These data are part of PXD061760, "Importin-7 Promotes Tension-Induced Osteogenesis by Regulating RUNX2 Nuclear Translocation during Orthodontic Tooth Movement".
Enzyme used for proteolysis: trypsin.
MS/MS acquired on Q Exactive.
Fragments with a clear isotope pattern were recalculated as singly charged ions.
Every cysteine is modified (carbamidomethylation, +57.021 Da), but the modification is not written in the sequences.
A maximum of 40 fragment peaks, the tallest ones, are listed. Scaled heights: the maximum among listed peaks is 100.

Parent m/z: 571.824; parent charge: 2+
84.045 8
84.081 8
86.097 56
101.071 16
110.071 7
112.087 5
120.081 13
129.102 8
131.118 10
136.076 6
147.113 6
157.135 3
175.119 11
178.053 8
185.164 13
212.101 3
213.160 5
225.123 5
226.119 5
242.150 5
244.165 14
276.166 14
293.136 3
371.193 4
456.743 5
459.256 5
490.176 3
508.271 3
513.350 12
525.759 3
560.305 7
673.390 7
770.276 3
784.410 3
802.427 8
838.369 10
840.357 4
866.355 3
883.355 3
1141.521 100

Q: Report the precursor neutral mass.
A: The calculation (m/z − 1.00728) × 2 returns 1141.633 Da.

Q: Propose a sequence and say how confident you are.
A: VLQEITSQPK
Match probability: 99%

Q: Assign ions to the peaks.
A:
84.05,E-H2O immonium
84.08,K-NH3 immonium
86.10,L/I immonium
101.07,Q immonium
129.10,y1-H2O
147.11,y1
185.16,a2
213.16,b2
244.17,y2
371.19,LQE internal
456.74,y8-H2O(2+)
459.26,y4
560.31,y5
673.39,y6
802.43,y7

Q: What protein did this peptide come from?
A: Cullin-associated NEDD8-dissociated protein 1 (Cand1, P97536), residues 895 to 904.

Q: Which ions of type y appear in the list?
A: y1, y2, y4, y5, y6 and y7.

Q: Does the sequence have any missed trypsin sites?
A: It has none.